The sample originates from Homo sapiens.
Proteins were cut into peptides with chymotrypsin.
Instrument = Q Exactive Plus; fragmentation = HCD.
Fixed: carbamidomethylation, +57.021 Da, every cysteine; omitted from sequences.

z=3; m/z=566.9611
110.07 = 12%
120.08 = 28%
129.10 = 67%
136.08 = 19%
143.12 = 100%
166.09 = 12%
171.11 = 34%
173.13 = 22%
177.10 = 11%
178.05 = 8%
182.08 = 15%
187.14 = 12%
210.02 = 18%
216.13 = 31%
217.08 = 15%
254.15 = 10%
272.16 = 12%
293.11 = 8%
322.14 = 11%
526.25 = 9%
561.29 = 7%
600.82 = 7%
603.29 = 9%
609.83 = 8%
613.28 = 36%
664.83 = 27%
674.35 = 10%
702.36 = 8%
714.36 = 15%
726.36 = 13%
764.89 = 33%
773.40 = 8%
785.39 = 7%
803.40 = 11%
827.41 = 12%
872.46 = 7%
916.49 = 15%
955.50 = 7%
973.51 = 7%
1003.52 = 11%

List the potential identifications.
GLTVMRDVTISKSEY
Probability: 0.99

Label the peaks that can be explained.
imm(Y) 136.08, a2 143.12, b2 171.11, y1 182.08, internal SK 216.13, internal SE 217.08, b3-H2O 254.15, b3 272.16, y2-H2O 293.11, y4 526.25, precursor-NH3^3 561.29, y5 613.28, y11^2 664.83, y12^2 714.36, y6 726.36, y13^2 764.89, b7 773.40, y7 827.41, b8 872.46, b9-H2O 955.50, b9 973.51